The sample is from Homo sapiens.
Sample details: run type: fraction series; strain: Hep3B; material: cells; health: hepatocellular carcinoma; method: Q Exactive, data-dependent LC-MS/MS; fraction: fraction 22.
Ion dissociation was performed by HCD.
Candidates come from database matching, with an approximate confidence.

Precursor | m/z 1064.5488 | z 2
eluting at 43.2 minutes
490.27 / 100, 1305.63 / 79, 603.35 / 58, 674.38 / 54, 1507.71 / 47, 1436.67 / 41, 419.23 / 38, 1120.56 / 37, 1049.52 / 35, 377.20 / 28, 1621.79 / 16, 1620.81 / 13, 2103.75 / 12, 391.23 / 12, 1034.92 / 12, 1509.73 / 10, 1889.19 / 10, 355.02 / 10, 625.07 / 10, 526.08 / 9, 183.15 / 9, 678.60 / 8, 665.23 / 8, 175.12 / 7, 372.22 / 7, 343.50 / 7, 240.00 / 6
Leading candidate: QPPLALAMGQATQC[Carbamidomethyl]LGLMAR at M+1, probability 90%
Theoretical neutral mass: 2126.0799 Da
Explained intensity: 79%
Protein's organism: Homo sapiens
Measured neutral mass: 2127.083 Da (M+1 peak)
Residues whose order the peaks leave open: Q1-A5, G9-Q10, T12-L17, M18-A19
Assigned peaks: y1 (175.12) | y3 (377.20) | b4-17 (419.23) | b5-17 (490.27) | b6-17 (603.35) | b7-17 (674.38) | y9 (1049.52) | y10 (1120.56) | y12 (1305.63) | y13 (1436.67) | y14 (1507.71) | y15 (1620.81)